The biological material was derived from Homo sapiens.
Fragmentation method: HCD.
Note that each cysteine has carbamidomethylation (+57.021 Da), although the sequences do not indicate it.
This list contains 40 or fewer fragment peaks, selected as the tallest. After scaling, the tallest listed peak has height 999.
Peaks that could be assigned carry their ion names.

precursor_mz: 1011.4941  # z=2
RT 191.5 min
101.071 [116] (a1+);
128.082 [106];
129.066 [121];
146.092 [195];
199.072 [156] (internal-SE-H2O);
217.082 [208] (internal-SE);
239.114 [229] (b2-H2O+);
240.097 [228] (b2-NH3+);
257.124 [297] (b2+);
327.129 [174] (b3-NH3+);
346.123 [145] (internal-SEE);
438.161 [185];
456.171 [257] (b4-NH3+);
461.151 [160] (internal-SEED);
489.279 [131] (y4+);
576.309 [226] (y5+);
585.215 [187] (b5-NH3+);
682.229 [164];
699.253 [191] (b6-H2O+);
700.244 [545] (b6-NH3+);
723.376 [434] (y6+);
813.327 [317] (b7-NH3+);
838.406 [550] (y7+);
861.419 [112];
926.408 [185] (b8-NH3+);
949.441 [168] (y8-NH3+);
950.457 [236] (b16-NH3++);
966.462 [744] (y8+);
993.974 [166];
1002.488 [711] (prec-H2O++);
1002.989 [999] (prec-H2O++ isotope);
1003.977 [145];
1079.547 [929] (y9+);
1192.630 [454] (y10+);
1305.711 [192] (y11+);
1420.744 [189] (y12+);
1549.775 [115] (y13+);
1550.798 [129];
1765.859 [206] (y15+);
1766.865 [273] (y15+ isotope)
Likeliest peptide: QQSEEDLLLQDFSRNLS, probability 99%
Backbone bonds with an ion: 11 of 16 | Protein match: Translocon-associated protein subunit gamma (SSR3, Q9UNL2) | Protein positions: 9-25 | Species: Homo sapiens | Precursor neutral mass: 2020.974 Da